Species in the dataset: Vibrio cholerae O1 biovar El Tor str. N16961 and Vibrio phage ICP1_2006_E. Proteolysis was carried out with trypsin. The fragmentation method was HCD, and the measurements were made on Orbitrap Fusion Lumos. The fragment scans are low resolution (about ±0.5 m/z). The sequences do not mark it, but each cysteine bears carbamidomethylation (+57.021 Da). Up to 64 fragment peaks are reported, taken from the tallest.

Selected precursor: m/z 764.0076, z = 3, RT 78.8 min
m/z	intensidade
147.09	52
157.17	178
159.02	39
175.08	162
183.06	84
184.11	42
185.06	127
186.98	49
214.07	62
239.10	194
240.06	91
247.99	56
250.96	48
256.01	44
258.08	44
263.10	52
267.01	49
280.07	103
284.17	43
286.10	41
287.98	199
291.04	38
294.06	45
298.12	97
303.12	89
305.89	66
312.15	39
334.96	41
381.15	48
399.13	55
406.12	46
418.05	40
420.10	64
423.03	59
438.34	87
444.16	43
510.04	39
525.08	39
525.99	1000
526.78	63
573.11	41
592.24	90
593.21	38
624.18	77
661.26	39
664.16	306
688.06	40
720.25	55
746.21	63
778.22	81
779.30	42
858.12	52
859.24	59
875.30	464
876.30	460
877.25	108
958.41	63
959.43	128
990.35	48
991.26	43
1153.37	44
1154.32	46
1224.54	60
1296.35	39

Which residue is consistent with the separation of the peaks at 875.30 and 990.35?
Observed difference: 115.05. Matching residue: aspartate (D). Residue mass: 115.03.

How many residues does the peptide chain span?
It contains 19 residues.

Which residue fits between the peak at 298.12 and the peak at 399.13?
Observed 101.01, residue mass 101.05, matched to threonine (T).

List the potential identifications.
SPITSSCFDAAYDPWCEKR (99%)

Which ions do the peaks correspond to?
{"157.17": "a2 or y1-H2O", "159.02": "Imm-W", "175.08": "y1", "185.06": "b2", "280.07": "b3-H2O", "286.10": "y2-NH3", "298.12": "b3", "303.12": "y2", "381.15": "b4-H2O", "399.13": "b4", "438.34": "y6++", "592.24": "y4", "593.21": "y4 isotope", "778.22": "y5", "859.24": "y13++", "875.30": "y6", "990.35": "y7", "1153.37": "y8", "1224.54": "y9"}

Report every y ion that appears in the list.
y1, y2, y4, y5, y6, y7, y8, y9 and y13.

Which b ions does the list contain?
b2, b3 and b4.